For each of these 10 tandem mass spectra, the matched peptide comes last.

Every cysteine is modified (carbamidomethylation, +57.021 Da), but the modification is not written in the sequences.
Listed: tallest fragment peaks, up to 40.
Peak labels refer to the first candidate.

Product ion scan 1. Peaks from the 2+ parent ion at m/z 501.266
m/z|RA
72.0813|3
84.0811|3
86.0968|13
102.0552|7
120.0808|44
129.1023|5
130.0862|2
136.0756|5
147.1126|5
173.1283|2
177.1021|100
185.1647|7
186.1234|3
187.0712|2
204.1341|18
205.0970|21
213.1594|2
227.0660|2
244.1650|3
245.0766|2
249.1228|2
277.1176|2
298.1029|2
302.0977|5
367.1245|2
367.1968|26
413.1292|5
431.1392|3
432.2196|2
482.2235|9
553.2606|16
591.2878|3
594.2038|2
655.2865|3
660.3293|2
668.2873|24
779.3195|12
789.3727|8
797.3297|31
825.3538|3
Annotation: 432.2196 -> y4 | 660.3293 -> y6 +ID | 789.3727 -> y7 +E | 213.1594 -> b2 +LV | 185.1647 -> a2 | 72.0813 -> imm. V | 86.0968 -> imm. L/I | 102.0552 -> imm. E
Proposed peptide: LVEIDEGAR, highly likely

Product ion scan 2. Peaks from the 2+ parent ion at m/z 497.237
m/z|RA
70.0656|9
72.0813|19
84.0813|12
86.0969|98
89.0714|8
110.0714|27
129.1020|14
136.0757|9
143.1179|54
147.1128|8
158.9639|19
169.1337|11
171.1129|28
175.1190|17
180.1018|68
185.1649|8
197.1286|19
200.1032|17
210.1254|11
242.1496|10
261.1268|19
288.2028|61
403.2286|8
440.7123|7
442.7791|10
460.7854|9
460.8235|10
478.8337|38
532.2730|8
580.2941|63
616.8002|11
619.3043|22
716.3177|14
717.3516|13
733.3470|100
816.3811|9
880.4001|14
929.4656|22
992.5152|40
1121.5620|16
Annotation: 175.1190 -> y1 +R | 288.2028 -> y2 +L | 403.2286 -> y3 +D | 532.2730 -> y4 +E | 619.3043 -> y5 +S | 733.3470 -> y6 +N | 261.1268 -> b2 +LM[Oxidation] | 716.3177 -> y6-NH3 | 816.3811 -> y7-CH4SO | 197.1286 -> b2-CH4SO | 86.0969 -> imm. L/I
Proposed peptide: LM[Oxidation]NSEDLR, almost certain

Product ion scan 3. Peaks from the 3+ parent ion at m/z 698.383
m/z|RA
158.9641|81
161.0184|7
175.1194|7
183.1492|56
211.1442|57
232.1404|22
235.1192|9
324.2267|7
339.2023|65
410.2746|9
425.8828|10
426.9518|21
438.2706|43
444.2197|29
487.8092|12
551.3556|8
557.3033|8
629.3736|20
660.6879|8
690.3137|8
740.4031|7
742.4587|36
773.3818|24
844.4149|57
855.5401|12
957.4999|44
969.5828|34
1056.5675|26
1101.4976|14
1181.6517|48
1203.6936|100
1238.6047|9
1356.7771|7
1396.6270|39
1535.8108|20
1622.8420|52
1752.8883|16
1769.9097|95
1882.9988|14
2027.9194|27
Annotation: 175.1194 -> y1 +R | 629.3736 -> y6 | 742.4587 -> y7 +L | 855.5401 -> y8 +I | 969.5828 -> y9 +N | 1203.6936 -> y11 +PH | 1622.8420 -> y16 | 1769.9097 -> y17 +F | 1882.9988 -> y18 +I | 660.6879 -> y19 3+ +P | 211.1442 -> b2 +LP | 324.2267 -> b3 +I | 1238.6047 -> b12 | 1535.8108 -> b15 +ILA | 1752.8883 -> y17-NH3 | 183.1492 -> a2 | 235.1192 -> internal PH
Proposed peptide: LPIFSGSGMPHNILAAQIAR, almost certain

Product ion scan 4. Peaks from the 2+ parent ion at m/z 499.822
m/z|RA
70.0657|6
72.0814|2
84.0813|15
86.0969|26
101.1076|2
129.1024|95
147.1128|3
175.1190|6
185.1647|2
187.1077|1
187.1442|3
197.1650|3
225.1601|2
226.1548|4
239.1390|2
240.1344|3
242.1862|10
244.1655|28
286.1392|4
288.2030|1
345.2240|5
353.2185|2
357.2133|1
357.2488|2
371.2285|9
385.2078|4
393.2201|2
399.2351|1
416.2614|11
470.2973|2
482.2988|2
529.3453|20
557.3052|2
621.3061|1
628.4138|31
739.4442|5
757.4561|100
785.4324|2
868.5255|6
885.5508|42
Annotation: 175.1190 -> y1 +R | 288.2030 -> y2 +I | 345.2240 -> y3 +G | 416.2614 -> y4 +A | 529.3453 -> y5 +L | 628.4138 -> y6 +V | 757.4561 -> y7 +E | 885.5508 -> y8 +K | 242.1862 -> b2 +IK | 371.2285 -> b3 +E | 470.2973 -> b4 +V | 399.2351 -> y4-NH3 | 739.4442 -> y7-H2O | 868.5255 -> y8-NH3 | 225.1601 -> b2-NH3 | 353.2185 -> b3-H2O | 357.2133 -> internal KEV | 72.0814 -> imm. V | 84.0813 -> imm. K-NH3 | 86.0969 -> imm. L/I | 101.1076 -> imm. K
Proposed peptide: IKEVLAGIR, almost certain

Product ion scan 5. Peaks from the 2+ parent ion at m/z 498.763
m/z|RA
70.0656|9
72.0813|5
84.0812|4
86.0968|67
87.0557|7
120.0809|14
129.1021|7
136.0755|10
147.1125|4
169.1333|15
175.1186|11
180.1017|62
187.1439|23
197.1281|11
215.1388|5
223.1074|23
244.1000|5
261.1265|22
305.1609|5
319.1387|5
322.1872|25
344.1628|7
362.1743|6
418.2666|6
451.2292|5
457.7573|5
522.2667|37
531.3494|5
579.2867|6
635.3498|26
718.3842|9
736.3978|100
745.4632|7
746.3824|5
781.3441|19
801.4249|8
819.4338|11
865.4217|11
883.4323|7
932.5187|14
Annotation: 175.1186 -> y1 +R | 322.1872 -> y2 +F | 451.2292 -> y3 +E | 522.2667 -> y4 +A | 635.3498 -> y5 +I | 736.3978 -> y6 +T | 883.4323 -> y7 +M[Oxidation] | 261.1265 -> b2 +LM[Oxidation] | 362.1743 -> b3 +T | 305.1609 -> y2-NH3 | 718.3842 -> y6-H2O | 819.4338 -> y7-CH4SO | 865.4217 -> y7-H2O | 197.1281 -> b2-CH4SO | 344.1628 -> b3-H2O | 187.1439 -> internal TI-CO | 215.1388 -> internal TI | 86.0968 -> imm. L/I | 120.0809 -> imm. F
Proposed peptide: LM[Oxidation]TIAEFR, almost certain

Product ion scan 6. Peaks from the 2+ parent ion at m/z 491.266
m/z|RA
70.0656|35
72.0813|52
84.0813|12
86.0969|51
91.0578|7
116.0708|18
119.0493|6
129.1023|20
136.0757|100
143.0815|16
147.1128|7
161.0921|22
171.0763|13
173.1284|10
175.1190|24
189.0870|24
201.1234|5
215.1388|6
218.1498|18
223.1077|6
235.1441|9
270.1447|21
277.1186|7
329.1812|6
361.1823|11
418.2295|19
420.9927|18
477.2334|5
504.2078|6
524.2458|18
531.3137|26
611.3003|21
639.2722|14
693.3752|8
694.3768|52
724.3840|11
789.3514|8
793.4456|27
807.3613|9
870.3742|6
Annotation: 147.1128 -> y1 +K | 218.1498 -> y2 +A | 418.2295 -> y4 +AE | 531.3137 -> y5 +L | 694.3768 -> y6 +Y | 793.4456 -> y7 +V | 189.0870 -> b2 +ST | 129.1023 -> y1-H2O | 201.1234 -> y2-NH3 | 329.1812 -> y3-H2O | 171.0763 -> b2-H2O | 270.1447 -> b3-H2O | 161.0921 -> a2 | 477.2334 -> internal YLAE | 72.0813 -> imm. V | 84.0813 -> imm. K-NH3 | 86.0969 -> imm. L/I | 136.0757 -> imm. Y
Proposed peptide: STVYLAEAK, almost certain

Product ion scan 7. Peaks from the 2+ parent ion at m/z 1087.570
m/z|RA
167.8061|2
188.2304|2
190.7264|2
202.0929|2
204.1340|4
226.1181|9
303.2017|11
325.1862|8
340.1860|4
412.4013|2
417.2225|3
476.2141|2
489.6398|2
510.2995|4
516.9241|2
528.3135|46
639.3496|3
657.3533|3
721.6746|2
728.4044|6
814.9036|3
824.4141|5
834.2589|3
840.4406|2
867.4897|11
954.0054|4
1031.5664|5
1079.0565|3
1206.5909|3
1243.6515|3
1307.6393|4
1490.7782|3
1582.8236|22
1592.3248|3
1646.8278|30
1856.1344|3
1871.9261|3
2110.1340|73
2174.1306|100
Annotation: 204.1340 -> y2 +GK | 303.2017 -> y3 +V | 528.3135 -> y5 +PQ | 657.3533 -> y6 +E | 867.4897 -> y8 +PI | 417.2225 -> b3 +YPR | 728.4044 -> b6 +PTL | 1206.5909 -> b10 | 1307.6393 -> b11 +T | 1646.8278 -> b14 +PIE | 1871.9261 -> b16 +PQ | 639.3496 -> y6-H2O | 1582.8236 -> b14-CH4SO | 814.9036 -> b14-H2O 2+ | 1079.0565 -> precursor-NH3 2+ | 2174.1306 -> precursor | 325.1862 -> internal PQV | 340.1860 -> internal PIE
Proposed peptide: YPRPTLPAYM[Oxidation]TPIEPQVGK, highly likely

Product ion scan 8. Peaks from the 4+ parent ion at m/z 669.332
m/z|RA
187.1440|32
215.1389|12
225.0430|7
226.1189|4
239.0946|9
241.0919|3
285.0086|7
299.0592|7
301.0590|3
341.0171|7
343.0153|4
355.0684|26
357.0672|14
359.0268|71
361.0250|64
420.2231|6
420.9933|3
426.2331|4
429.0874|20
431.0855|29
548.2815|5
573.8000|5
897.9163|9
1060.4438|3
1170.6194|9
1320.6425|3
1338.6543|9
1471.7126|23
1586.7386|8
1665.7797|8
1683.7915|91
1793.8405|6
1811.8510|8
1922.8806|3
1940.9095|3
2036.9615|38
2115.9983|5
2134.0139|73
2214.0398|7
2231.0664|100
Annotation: 1170.6194 -> y9 | 1471.7126 -> y12 +GED | 1586.7386 -> y13 +D | 1683.7915 -> y14 +P | 1811.8510 -> y15 +Q | 2036.9615 -> y17 +PQ | 2134.0139 -> y18 +P | 2231.0664 -> y19 +P | 215.1389 -> b2 +TL | 1665.7797 -> y14-H2O | 1793.8405 -> y15-H2O | 897.9163 -> y15-NH3 2+ | 1922.8806 -> y16-NH3 | 2115.9983 -> y18-H2O | 2214.0398 -> y19-NH3 | 426.2331 -> b5-H2O | 187.1440 -> a2 | 226.1189 -> internal PQ | 420.2231 -> internal PPPQ | 548.2815 -> internal PPPQQ
Proposed peptide: TLAGTPPPQQPDGEDIQREEKPDR, highly likely

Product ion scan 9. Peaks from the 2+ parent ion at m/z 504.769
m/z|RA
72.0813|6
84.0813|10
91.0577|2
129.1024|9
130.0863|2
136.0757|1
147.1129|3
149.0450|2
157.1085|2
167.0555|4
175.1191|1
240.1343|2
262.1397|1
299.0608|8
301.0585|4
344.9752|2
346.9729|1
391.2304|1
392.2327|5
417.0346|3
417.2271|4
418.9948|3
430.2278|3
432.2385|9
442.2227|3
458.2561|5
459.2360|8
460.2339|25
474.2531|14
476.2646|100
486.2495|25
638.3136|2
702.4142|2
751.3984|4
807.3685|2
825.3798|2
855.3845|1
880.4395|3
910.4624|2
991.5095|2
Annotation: 147.1129 -> y1 +K | 638.3136 -> y6 | 751.3984 -> y7 +I | 880.4395 -> y8 +E | 129.1024 -> y1-H2O | 130.0863 -> y1-NH3 | 240.1343 -> b2-H2O | 84.0813 -> imm. K-NH3
Proposed peptide: KEIADSFAK, highly likely

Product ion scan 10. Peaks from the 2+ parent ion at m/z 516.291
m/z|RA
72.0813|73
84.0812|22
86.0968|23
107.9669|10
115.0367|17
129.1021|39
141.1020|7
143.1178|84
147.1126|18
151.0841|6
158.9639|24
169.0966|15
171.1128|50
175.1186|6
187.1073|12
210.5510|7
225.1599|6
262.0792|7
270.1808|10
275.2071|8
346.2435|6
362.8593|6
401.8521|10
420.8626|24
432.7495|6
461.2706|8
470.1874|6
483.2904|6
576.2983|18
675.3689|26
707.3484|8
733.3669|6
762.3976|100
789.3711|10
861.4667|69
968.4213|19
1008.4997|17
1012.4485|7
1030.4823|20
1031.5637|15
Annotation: 147.1126 -> y1 +K | 275.2071 -> y2 +K | 346.2435 -> y3 +A | 461.2706 -> y4 +D | 576.2983 -> y5 +D | 675.3689 -> y6 +V | 762.3976 -> y7 +S | 861.4667 -> y8 +V | 171.1128 -> b2 +GI | 270.1808 -> b3 +V | 129.1021 -> y1-H2O | 143.1178 -> a2 | 169.0966 -> internal VS-H2O | 187.1073 -> internal VS | 72.0813 -> imm. V | 84.0812 -> imm. K-NH3 | 86.0968 -> imm. L/I
Proposed peptide: GIVSVDDAKK, almost certain

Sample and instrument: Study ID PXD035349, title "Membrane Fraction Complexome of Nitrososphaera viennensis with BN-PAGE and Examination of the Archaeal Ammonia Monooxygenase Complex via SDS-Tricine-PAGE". Source organism: Nitrososphaera viennensis EN76. The study characterises the membrane protein complexes of the ammonia-oxidizing archaeon Nitrososphaera viennensis to determine the subunit composition of the ammonia monooxygenase (AMO) complex. Membrane proteins from bioreactor-grown cells were separated by blue native PAGE, and gel bands were analysed by proteomics. The main AMO band was further resolved by SDS-Tricine-PAGE, and an AmoC band was digested with trypsin, chymotrypsin or GluC to distinguish AmoC homologs. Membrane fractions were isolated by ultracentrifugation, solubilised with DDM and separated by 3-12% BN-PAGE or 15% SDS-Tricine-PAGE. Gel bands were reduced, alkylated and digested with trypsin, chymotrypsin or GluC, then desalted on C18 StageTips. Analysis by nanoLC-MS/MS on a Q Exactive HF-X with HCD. Digestion protease: trypsin. Fragments with a clear isotope pattern were recalculated as singly charged ions.